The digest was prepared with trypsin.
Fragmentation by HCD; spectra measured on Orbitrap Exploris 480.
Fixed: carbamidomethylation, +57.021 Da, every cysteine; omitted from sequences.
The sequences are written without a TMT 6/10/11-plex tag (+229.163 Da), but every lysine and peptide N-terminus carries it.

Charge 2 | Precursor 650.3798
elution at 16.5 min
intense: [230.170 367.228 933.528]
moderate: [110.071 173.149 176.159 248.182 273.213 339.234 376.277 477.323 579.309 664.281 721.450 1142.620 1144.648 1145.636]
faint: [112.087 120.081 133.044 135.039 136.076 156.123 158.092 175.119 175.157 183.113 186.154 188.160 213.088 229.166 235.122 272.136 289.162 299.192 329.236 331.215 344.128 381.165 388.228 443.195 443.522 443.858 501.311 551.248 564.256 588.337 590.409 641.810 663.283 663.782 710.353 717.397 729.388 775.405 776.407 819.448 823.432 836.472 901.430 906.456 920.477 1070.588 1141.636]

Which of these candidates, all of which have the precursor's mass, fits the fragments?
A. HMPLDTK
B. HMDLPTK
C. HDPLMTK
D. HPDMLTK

D: HPDMLTK. b and y ions matched in the spectrum: 5 for A, 5 for B, 7 for C and 10 for D.

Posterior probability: 0.99
Ion assignments:
* 376.277 = y1
* 477.323 = y2
* 590.409 = y3
* 721.450 = y4
* 836.472 = y5
* 933.528 = y6
* 367.228 = b1
* 579.309 = b3
* 710.353 = b4
* 823.432 = b5
* 819.448 = y5-NH3
* 339.234 = a1
* 213.088 = int(PD)
* 344.128 = int(PDM)
* 110.071 = H immonium
* 230.170 = intact tag